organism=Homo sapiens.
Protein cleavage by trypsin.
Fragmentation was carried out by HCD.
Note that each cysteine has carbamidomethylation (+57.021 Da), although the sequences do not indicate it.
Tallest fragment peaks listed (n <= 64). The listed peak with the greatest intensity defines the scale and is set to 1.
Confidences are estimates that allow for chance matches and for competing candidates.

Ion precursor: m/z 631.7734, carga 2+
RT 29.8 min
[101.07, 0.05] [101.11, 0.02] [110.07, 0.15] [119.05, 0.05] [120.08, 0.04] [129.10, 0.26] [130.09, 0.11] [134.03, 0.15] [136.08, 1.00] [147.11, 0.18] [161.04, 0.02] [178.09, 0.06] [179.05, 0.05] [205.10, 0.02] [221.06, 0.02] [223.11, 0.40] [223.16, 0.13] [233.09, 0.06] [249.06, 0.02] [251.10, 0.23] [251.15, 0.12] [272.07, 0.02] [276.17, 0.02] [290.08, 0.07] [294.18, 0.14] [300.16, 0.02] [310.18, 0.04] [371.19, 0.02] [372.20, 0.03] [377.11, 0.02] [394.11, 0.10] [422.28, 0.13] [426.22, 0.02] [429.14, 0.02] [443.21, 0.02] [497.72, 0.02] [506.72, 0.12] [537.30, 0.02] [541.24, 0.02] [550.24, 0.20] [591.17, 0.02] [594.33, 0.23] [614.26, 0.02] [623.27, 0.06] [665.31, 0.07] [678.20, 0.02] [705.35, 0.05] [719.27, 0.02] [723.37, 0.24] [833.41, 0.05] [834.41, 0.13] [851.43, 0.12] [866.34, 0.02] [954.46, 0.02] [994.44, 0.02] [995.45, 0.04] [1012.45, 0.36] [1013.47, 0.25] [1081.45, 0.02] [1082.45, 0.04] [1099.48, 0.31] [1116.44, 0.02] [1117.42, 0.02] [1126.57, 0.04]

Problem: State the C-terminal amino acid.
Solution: K (lysine).

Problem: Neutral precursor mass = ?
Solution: M = (m/z − 1.00728) × 2 = 1261.532 Da.

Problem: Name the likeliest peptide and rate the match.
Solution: YSCQ[Deamidated]EGDKFK 99%

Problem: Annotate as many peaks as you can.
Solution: 101.11 = imm. K; 120.08 = imm. F; 129.10 = y1-H2O; 130.09 = y1-NH3; 136.08 = imm. Y; 147.11 = y1; 223.11 = a2; 233.09 = b2-H2O; 251.10 = b2; 276.17 = y2-H2O; 290.08 = CQ[Deamidated] internal; 294.18 = y2; 377.11 = SCQ[Deamidated] internal; 422.28 = y3; 497.72 = y8-H2O(2+); 506.72 = y8(2+); 537.30 = y4; 541.24 = y9-H2O(2+); 550.24 = y9(2+); 594.33 = y5; 623.27 = prec-NH3(2+); 723.37 = y6; 834.41 = y7-H2O; 994.44 = y8-H2O; 1012.45 = y8; 1082.45 = y9-NH3; 1099.48 = y9; 1116.44 = b9

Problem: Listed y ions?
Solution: y1, y2, y3, y4, y5, y6, y8 and y9.

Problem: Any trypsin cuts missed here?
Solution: The count is 1, after K8.

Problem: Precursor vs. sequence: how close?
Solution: Using the theoretical m/z of 631.7715, one obtains an error of +3.0 ppm.